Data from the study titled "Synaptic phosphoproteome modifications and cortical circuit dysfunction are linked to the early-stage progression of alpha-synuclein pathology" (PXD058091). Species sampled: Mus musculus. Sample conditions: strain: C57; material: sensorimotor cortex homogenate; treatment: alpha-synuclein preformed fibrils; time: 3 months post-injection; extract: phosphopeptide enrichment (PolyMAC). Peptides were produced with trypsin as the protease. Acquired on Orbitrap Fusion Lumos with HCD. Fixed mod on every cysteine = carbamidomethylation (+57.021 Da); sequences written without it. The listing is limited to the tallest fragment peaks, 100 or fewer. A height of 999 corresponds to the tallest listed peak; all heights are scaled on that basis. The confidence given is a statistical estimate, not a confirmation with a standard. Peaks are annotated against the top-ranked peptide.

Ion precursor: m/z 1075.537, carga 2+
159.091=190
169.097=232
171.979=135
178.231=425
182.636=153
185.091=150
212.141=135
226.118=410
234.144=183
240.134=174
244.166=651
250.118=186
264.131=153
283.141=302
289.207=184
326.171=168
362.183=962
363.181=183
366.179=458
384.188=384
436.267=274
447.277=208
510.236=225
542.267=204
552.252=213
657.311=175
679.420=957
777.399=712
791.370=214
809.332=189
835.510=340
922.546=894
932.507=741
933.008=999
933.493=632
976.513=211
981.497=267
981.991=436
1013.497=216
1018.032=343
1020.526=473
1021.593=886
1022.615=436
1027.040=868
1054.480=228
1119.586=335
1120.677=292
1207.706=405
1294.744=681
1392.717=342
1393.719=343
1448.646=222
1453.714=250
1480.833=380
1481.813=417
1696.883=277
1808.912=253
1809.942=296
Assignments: y2 +PK = 244.166; y6 = 777.399; y8 +GV = 933.493; y9 +S = 1020.526; y10 +V = 1119.586; y13 +SSV = 1392.717; y19++ = 981.497; y6-H3PO4 = 679.420; y8-H3PO4 = 835.510; y9-H3PO4 = 922.546; y11-H3PO4 = 1120.677; y12-H3PO4 = 1207.706; y13-H3PO4 = 1294.744; y14-H3PO4 = 1480.833; y19-H3PO4++ = 932.507; internal-PAG = 226.118; internal-PAGG = 283.141; internal-PAGGT = 384.188; imm(W) = 159.091; y19-H3PO4++ isotope = 933.008; y19++ isotope = 981.991; y13 isotope = 1393.719
Suggested sequence: TSPAGGTWSSVVSGVPRLS(+79.97)PK
Reliability: 99%
Monoisotopic mass: 2149.0569 Da
Intensity explained: 52%
Cleavages seen: 7 of 20
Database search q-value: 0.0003
Protein: Ataxin-2 (Atxn2, O70305)
Taxon: Mus musculus